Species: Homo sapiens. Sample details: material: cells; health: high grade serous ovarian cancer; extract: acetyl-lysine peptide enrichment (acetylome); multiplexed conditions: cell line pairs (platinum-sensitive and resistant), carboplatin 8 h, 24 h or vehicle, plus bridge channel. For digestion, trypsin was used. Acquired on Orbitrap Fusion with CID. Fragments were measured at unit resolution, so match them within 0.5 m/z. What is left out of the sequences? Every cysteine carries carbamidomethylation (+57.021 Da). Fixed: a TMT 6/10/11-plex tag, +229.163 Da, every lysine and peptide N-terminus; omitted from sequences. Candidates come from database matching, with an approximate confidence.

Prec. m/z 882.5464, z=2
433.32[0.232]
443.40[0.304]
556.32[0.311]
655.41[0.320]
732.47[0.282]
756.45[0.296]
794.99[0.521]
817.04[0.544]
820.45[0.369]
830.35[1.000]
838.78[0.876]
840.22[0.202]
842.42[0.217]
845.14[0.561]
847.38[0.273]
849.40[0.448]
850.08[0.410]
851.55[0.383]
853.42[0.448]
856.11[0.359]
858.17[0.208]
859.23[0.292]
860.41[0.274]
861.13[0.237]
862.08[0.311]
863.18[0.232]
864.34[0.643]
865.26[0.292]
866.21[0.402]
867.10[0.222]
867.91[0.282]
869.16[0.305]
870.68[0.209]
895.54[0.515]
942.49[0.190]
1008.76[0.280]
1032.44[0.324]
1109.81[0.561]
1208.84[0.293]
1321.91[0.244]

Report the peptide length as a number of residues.
It contains 11 residues.

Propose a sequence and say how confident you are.
NVLVTIYWLGK - 0.99

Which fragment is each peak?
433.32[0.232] y2
443.40[0.304] b2
556.32[0.311] b3
655.41[0.320] b4
732.47[0.282] y4
756.45[0.296] b5
794.99[0.521] unassigned
817.04[0.544] unassigned
820.45[0.369] unassigned
830.35[1.000] unassigned
838.78[0.876] unassigned
840.22[0.202] unassigned
842.42[0.217] unassigned
845.14[0.561] unassigned
847.38[0.273] unassigned
849.40[0.448] unassigned
850.08[0.410] unassigned
851.55[0.383] b6-H2O
853.42[0.448] unassigned
856.11[0.359] unassigned
858.17[0.208] unassigned
859.23[0.292] unassigned
860.41[0.274] unassigned
861.13[0.237] unassigned
862.08[0.311] unassigned
863.18[0.232] unassigned
864.34[0.643] unassigned
865.26[0.292] unassigned
866.21[0.402] unassigned
867.10[0.222] unassigned
867.91[0.282] unassigned
869.16[0.305] unassigned
870.68[0.209] unassigned
895.54[0.515] y5
942.49[0.190] unassigned
1008.76[0.280] y6
1032.44[0.324] b7
1109.81[0.561] y7
1208.84[0.293] y8
1321.91[0.244] y9

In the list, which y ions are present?
y2, y4, y5, y6, y7, y8 and y9.

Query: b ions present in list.
b2, b3, b4, b5 and b7.

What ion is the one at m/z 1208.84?
The ion observed at m/z 1208.84 is y8. It represents the last 8 residues (VTIYWLGK), charge 1+.